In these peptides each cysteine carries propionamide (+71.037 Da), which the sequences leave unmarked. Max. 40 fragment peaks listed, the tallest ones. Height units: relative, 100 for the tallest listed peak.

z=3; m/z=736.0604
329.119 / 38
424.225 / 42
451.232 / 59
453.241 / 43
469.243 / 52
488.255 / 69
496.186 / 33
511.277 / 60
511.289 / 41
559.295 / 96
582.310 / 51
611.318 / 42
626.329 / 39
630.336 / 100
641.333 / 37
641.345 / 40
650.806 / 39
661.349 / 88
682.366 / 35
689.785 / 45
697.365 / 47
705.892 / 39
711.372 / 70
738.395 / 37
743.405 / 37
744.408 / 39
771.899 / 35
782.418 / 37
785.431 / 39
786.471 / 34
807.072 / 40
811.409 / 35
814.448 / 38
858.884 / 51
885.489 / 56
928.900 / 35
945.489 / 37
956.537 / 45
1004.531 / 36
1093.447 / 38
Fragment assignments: 488.255 [y6]; 559.295 [y7 +A]; 630.336 [y8 +A]; 743.405 [y9 +L]; 814.448 [y10 +A]; 885.489 [y11 +A]; 956.537 [y12 +A]; 469.243 [b6]; 611.318 [b8 +AA]; 451.232 [b6-H2O]
Suggested sequence: ASAPAAAAAAAAAAAAAAAALAAAAGGGR (strong, 90%)
Chemical formula: C92H156N32O31 | Monoisotopic mass: 2205.1614 Da | Cleavages seen: 9 of 28 | Taxon: Homo sapiens

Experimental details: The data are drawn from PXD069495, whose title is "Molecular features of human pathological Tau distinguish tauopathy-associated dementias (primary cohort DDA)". Sample species: Homo sapiens. Recorded for this sample: material: cerebral cortex; clinical group: chronic traumatic encephalopathy; extract: sarkosyl-insoluble fraction. Digestion enzyme: trypsin. The data come from timsTOF Pro.